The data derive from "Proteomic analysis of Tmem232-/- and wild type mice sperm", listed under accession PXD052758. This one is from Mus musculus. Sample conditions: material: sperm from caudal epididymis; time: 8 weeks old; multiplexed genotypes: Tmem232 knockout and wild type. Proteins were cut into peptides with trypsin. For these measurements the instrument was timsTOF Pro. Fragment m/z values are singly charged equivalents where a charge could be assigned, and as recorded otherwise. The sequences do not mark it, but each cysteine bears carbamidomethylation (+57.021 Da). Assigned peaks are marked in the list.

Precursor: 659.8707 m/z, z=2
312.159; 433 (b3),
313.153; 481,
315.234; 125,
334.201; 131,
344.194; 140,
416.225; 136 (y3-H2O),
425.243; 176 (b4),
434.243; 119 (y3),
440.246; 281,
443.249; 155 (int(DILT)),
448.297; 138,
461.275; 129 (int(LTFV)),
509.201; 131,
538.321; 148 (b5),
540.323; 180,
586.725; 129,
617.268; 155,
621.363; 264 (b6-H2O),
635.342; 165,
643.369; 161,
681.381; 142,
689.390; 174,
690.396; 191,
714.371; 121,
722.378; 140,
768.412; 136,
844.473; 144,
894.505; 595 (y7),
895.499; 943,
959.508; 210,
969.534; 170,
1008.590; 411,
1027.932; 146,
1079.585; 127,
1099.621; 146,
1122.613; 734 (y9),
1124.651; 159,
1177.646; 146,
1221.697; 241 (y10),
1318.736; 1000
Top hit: PVDILTFVTWK
Confidence in the match: high, 99%
Mods: none; Molecular formula: C65H99N13O16; Theoretical neutral mass: 1317.7333 Da; Precursor mass error: -4.9 ppm; Matched intensity: 32%; Bonds covered: 6 of 10; Source protein: L-lactate dehydrogenase (Ldhal6b, Q8BVP2); Location: 189-199; Observed mass: 1317.727 Da; Residues the ladder does not order: T6-V8, T9-K11